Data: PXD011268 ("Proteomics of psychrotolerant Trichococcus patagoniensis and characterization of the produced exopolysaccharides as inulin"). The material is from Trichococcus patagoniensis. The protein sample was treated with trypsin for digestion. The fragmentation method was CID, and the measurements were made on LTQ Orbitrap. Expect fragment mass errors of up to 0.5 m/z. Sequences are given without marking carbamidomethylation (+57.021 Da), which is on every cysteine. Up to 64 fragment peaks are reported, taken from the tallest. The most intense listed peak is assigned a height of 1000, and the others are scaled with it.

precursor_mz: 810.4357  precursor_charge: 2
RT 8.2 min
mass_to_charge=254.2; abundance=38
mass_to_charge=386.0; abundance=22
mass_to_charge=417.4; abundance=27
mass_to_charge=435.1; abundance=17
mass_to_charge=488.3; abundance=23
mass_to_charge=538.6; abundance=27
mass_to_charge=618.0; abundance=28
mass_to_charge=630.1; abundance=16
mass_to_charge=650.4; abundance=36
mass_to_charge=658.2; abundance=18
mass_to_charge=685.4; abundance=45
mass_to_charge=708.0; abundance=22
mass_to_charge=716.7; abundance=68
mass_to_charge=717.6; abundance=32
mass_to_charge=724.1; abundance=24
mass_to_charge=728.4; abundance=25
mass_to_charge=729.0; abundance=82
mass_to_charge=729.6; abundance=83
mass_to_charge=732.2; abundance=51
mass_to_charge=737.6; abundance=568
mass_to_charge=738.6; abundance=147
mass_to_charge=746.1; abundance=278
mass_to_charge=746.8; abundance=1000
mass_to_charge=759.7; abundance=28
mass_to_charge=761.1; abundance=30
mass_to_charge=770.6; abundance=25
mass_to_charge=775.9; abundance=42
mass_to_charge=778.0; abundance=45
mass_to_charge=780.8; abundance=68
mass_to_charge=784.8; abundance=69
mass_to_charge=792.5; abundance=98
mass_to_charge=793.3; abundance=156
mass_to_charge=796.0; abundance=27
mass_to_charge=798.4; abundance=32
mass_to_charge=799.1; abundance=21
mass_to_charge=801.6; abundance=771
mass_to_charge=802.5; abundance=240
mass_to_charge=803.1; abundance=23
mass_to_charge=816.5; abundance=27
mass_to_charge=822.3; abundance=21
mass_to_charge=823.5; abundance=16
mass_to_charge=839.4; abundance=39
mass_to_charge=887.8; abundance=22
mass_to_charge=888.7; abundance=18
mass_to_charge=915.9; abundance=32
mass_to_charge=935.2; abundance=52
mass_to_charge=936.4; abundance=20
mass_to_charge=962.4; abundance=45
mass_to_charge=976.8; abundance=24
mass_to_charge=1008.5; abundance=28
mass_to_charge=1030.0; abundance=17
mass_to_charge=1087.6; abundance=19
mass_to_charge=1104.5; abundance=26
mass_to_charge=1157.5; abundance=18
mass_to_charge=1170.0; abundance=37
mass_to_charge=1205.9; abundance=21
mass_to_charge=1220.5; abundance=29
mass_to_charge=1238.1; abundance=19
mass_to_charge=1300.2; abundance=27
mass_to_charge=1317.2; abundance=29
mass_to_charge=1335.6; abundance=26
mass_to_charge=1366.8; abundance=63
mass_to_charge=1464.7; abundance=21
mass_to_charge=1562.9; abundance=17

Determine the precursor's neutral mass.
Taking the proton mass 1.00728 off the m/z and then multiplying by 2 gives 1618.857 Da.

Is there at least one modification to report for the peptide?
No.

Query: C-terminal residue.
K = lysine.

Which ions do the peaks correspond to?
[(801.6, "p-H2O++"), (737.6, "b13++"), (1366.8, "y12+"), (685.4, "y6+"), (254.2, "b2+"), (798.4, "b7+"), (1104.5, "y10+"), (488.3, "a4+"), (822.3, "y7+"), (1087.6, "y10-NH3+")]

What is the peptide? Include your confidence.
RPYVPGQHGPNNRK 0.99

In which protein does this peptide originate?
Small ribosomal subunit protein uS4 (rpsD, A0A2T5IR70), residues 29 to 42.

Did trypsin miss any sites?
Total missed: 1 (after R13).